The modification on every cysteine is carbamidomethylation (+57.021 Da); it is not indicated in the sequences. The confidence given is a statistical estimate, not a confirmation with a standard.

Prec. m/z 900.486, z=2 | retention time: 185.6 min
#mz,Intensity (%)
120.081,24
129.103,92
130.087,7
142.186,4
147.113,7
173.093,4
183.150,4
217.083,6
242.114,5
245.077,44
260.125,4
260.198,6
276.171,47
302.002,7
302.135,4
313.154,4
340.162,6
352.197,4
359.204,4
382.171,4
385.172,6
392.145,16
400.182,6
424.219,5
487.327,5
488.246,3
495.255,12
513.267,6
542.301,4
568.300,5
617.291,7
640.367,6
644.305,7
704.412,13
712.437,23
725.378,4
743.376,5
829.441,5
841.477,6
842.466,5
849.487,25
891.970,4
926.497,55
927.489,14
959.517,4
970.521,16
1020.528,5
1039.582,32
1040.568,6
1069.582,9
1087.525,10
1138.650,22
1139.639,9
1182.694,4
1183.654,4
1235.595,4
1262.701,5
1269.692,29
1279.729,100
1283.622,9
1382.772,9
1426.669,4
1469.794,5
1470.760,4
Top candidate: SATASLMVLPLVEEPSR, almost certain
Monoisotopic mass: 1798.9499 Da
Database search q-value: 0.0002
Protein: Titin (TTN, Q8WZ42)
Residues: 34143-34159
Order not fixed by the main ion series: S1-T3, L11-V12, P15-R17
Assignments: y8 = 926.497; y9 = 1039.582; y11 = 1269.692; y10 = 1138.650; y12 = 1382.772; y5 = 617.291; b7-H2O = 644.305; b5-H2O = 400.182; b6-H2O = 513.267; b8-H2O = 743.376; b3-H2O = 242.114; y13 = 1469.794; PLVEE internal = 568.300; y7 = 829.441; b3 = 260.125; b4-H2O = 313.154; y3 = 359.204; prec-NH3 2+ = 891.970; y4 = 488.246

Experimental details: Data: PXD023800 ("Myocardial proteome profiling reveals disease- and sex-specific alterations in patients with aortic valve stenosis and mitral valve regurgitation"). This sample is of Homo sapiens origin. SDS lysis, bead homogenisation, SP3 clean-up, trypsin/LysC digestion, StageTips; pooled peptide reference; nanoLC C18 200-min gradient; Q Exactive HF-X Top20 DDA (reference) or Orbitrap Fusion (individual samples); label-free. Sample details: run type: pooled QC; method: Q Exactive HF-X, label-free data-dependent acquisition, unfractionated. Enzymatic digestion was performed using trypsin. Fragmented using HCD.